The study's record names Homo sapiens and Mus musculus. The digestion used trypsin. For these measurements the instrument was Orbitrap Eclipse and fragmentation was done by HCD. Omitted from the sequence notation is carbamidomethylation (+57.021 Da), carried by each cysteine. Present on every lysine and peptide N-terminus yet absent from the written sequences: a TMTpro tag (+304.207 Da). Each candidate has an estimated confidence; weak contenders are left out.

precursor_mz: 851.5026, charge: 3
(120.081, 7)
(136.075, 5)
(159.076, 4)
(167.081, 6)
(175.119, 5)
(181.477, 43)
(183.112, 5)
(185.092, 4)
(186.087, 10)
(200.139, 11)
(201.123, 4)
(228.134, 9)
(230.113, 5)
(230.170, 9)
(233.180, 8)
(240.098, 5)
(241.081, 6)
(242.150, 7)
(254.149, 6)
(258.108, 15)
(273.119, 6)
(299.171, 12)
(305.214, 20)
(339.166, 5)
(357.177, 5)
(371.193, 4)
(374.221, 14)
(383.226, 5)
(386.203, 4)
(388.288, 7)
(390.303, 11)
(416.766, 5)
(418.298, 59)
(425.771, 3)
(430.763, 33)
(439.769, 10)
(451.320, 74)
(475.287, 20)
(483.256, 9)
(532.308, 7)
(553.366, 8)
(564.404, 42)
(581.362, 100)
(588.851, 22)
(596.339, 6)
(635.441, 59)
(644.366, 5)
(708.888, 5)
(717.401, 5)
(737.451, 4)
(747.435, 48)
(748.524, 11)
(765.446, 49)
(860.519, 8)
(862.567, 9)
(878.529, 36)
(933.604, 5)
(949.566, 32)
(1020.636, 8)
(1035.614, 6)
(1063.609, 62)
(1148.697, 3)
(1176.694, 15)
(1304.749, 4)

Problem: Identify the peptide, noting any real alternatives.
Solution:
  LYPSLANIQEVSANIAIK	99%

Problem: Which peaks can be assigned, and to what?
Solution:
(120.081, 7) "unknown"
(136.075, 5) "immonium Y"
(159.076, 4) "int SA"
(167.081, 6) "int PS-H2O"
(175.119, 5) "unknown"
(181.477, 43) "unknown"
(183.112, 5) "int SL-H2O"
(185.092, 4) "int PS"
(186.087, 10) "int AN"
(200.139, 11) "int NI-CO"
(201.123, 4) "int SL"
(228.134, 9) "int NI"
(230.113, 5) "int QE-CO"
(230.170, 9) "unknown"
(233.180, 8) "unknown"
(240.098, 5) "int QE-H2O"
(241.081, 6) "unknown"
(242.150, 7) "int IQ"
(254.149, 6) "unknown"
(258.108, 15) "int QE"
(273.119, 6) "int SAN"
(299.171, 12) "int LAN"
(305.214, 20) "intact tag"
(339.166, 5) "int QEV-H2O"
(357.177, 5) "int QEV"
(371.193, 4) "int IQE"
(374.221, 14) "unknown"
(383.226, 5) "unknown"
(386.203, 4) "int SLAN"
(388.288, 7) "unknown"
(390.303, 11) "a1"
(416.766, 5) "unknown"
(418.298, 59) "b1"
(425.771, 3) "unknown"
(430.763, 33) "unknown"
(439.769, 10) "unknown"
(451.320, 74) "y1"
(475.287, 20) "unknown"
(483.256, 9) "int PSLAN"
(532.308, 7) "unknown"
(553.366, 8) "a2"
(564.404, 42) "y2"
(581.362, 100) "b2"
(588.851, 22) "unknown"
(596.339, 6) "int PSLANI"
(635.441, 59) "y3"
(644.366, 5) "unknown"
(708.888, 5) "unknown"
(717.401, 5) "unknown"
(737.451, 4) "a4"
(747.435, 48) "b4-H2O"
(748.524, 11) "y4"
(765.446, 49) "b4"
(860.519, 8) "b5-H2O"
(862.567, 9) "y5"
(878.529, 36) "b5"
(933.604, 5) "y6"
(949.566, 32) "b6"
(1020.636, 8) "y7"
(1035.614, 6) "a7"
(1063.609, 62) "b7"
(1148.697, 3) "a8"
(1176.694, 15) "b8"
(1304.749, 4) "b9"